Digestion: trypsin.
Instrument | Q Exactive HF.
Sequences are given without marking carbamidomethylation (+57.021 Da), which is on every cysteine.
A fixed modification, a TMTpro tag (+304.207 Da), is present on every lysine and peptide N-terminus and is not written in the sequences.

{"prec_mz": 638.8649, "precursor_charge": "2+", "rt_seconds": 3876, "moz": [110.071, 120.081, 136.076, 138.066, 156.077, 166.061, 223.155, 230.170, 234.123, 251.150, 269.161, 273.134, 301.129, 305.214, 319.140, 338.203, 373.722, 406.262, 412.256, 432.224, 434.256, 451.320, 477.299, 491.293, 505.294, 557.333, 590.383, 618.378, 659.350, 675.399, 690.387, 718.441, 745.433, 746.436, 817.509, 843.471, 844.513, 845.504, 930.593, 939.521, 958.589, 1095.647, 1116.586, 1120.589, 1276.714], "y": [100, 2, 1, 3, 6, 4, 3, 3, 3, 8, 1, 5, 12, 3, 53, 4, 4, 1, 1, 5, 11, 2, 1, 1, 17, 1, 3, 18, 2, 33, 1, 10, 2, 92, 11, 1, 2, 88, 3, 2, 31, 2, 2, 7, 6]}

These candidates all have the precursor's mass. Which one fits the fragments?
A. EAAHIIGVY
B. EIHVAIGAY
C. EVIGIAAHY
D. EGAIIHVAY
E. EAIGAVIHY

E, sequence EAIGAVIHY.

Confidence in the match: 0.99
Peaks accounted for:
ion	m/z
imm H	110.071
b5	746.436
b6	845.504
y2	319.140
b4	675.399
b7	958.589
b3	618.378
b2	505.294
y2-H2O	301.129
a6	817.509
b1	434.256
a5	718.441
IH internal	251.150
p	1276.714
y3	432.224
IH-CO internal	223.155
intact tag	305.214
a3	590.383
a7	930.593
y6	659.350
b8	1095.647
a1	406.262
y8	843.471
a2	477.299
imm Y	136.076